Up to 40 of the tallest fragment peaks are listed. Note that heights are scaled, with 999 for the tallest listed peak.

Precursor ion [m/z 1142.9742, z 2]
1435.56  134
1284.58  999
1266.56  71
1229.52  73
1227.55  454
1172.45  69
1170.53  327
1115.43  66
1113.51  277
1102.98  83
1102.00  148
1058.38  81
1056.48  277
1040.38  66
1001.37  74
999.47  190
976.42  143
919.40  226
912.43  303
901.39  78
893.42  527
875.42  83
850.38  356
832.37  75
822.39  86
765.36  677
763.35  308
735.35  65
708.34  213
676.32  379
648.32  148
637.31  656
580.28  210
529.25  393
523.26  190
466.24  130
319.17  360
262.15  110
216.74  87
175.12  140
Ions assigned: 175.12 (y1 +R); 262.15 (y2 +S); 319.17 (y3 +G); 466.24 (y4 +F); 523.26 (y5 +G); 580.28 (y6 +G); 637.31 (y7 +G); 708.34 (y8 +A); 765.36 (y9 +G); 912.43 (y10 +F); 999.47 (y11 +S); 1056.48 (y12 +G); 1113.51 (y13 +G); 1170.53 (y14 +G); 1227.55 (y15 +G); 1284.58 (y16 +G); 1435.56 (y17 +C[Trioxidation]); 529.25 (b7); 676.32 (b8 +F); 763.35 (b9 +S); 850.38 (b10 +S); 1001.37 (b11 +C[Trioxidation]); 1115.43 (b13 +GG); 1172.45 (b14 +G); 1266.56 (y16-18); 832.37 (b10-18); 1040.38 (b12-18); 648.32 (a8); 735.35 (a9); 822.39 (a10)
Sequence: SGGGGGRFSSC[Trioxidation]GGGGGSFGAGGGFGSR
Confidence: probable, 90%
Mods: trioxidation on C11 | Explained intensity: 84% | Organism: Homo sapiens | Measured neutral mass: 2283.934 Da

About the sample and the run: The sample comes from Mus musculus. The digestion used trypsin. Fragmentation was carried out by HCD, with Q Exactive HF-X as the instrument.